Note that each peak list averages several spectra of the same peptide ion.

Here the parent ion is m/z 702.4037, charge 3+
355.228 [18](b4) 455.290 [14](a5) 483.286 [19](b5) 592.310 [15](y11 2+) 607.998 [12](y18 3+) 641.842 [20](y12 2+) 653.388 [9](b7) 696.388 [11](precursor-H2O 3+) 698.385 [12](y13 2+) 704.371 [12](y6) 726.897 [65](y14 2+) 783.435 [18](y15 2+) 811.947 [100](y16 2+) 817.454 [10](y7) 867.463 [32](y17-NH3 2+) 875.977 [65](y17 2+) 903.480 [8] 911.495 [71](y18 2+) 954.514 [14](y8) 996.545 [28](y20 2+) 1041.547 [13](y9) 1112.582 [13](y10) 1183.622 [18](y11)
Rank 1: LGLAQGIGLVAASHLDTVLEK, high, 99%
Mods: none
Theoretical neutral mass: 2104.1892 Da
Share of listed intensity explained: 99%
Bond coverage: 14 of 20

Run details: Sample source (organism): Zea mays. MS2 fragmentation method: CID.